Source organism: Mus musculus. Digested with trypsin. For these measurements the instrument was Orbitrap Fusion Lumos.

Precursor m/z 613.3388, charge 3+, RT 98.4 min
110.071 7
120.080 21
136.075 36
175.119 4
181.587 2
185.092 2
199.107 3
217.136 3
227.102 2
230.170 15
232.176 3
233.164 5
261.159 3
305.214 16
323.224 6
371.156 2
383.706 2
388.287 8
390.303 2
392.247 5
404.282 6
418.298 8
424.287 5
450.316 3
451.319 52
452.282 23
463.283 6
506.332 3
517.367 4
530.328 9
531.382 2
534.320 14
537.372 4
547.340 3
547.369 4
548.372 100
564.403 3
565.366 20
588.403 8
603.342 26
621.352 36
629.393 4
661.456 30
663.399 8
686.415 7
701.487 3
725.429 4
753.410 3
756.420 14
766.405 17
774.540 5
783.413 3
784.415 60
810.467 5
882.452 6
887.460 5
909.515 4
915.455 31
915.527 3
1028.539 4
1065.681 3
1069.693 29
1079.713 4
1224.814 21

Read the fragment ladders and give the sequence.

In neutral form, the 3+ precursor at m/z 613.3388 has a mass of 1836.995 Da.

From the C-terminus, the y series, with water plus one proton (19.018) as its origin:
y1 451.319: +432.301 = K(+304.21)
y2 548.372: +97.053 = P
y3 663.399: +115.027 = D
y4 810.467: +147.068 = F
MH+ exceeds the last y ion by 1027.53, corresponding to residues left unassigned

Here is the b series, read from the N-terminus and starting from a proton (1.007):
b1 392.247: +391.240 = S with the terminal +304.21
b2 463.283: +71.036 = A
b3 534.320: +71.037 = A
b4 621.352: +87.032 = S
b5 784.415: +163.063 = Y
b6 915.455: +131.040 = M
b7 1028.539: +113.084 = L/I

With a calculated mass of 1836.994 Da, [TMTpro]-SAASYMLFDPK[TMTpro] is the matched peptide. The ladders do not distinguish L from I.

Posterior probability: 99%
What each peak is:
immonium F 120.080
immonium Y 136.075
int. LF-CO 233.164
int. LF 261.159
tag ion 305.214
b1 392.247
y1 451.319
b2 463.283
b3 534.320
y2 548.372
b4-H2O 603.342
b4 621.352
y3 663.399
a5 756.420
b5-H2O 766.405
b5 784.415
y4 810.467
a6 887.460
b6 915.455
b7 1028.539